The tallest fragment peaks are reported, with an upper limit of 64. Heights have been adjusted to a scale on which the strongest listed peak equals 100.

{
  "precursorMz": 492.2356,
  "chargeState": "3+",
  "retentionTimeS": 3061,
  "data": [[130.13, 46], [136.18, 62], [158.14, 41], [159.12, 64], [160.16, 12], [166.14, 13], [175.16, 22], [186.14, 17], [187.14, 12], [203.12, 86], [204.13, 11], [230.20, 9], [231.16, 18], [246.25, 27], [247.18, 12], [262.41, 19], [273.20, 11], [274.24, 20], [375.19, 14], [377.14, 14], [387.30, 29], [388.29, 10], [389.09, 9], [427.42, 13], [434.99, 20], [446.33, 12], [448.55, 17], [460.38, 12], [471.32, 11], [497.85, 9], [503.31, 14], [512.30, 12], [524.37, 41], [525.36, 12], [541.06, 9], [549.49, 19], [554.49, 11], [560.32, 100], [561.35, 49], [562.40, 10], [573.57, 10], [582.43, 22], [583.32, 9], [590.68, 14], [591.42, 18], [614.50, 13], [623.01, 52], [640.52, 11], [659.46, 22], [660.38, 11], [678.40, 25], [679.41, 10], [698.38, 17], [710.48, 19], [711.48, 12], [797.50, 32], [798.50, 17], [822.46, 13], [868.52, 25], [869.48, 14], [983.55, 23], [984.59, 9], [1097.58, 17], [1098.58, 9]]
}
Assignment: MVM[+15.9949]NDASWHLVR, probability 70%; else M[+15.9949]VMNDASWHLVR, probability 25%
Same sequence; the site is what is uncertain.
Measured neutral mass: 1473.685 Da
Assignments (best match): y1 (175.16), y2 (274.24), y3 (387.30), y4 (524.37), y5 (710.48), y6 (797.50), y7 (868.52), y7(2+) (434.99), y8 (983.55), y9 (1097.58), y9(2+) (549.49), y10(2+) (623.01), b2 (231.16), b6 (678.40), y1-NH3 (158.14), a2 (203.12), immonium W (159.12), y3+i (388.29), y4+i (525.36), b6+i (679.41), y6+i (798.50), y7+i (869.48), y8+i (984.59), y9+i (1098.58)

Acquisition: The digest was prepared with trypsin. Note that the data were acquired on Orbitrap Fusion with HCD fragmentation. The fragment scans are low resolution (about ±0.5 m/z).